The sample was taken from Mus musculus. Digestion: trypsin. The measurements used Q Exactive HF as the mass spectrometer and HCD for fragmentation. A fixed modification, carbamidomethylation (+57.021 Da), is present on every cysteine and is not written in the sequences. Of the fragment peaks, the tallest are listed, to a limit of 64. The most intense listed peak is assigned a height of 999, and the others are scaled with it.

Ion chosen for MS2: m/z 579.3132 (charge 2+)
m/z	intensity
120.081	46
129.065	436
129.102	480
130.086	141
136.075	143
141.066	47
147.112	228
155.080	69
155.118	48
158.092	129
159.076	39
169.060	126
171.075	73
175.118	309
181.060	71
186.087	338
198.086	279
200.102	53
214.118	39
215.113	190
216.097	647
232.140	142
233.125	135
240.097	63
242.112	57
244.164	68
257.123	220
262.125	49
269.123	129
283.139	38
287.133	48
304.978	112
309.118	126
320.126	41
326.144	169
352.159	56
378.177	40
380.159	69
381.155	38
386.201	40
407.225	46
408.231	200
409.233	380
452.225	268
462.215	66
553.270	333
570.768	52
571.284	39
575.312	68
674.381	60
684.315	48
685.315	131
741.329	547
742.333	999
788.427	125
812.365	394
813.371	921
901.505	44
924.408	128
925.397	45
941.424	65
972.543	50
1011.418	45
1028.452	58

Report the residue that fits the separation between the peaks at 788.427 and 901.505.
The gap equals 113.078 and corresponds to leucine or isoleucine (L/I), which has a residue mass of 113.084.

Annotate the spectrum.
129.102 = y1-18, 130.086 = y1-17, 147.112 = y1, 158.092 = a2, 169.060 = b2-17, 186.087 = b2, 240.097 = b3-17, 257.123 = b3, 386.201 = y3-17, 575.312 = y5, 674.381 = y6, 788.427 = y7, 901.505 = y8, 972.543 = y9

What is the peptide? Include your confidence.
GQALNVTAQQK 0.99

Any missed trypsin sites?
No site was missed.

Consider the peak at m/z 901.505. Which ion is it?
The annotation at m/z 901.505 is y8, which stands for the last 8 residues (LNVTAQQK), charge 1+.

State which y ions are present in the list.
y1, y5, y6, y7, y8 and y9.

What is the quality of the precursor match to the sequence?
The theoretical m/z is 579.3173, which gives an error of -7.1 ppm.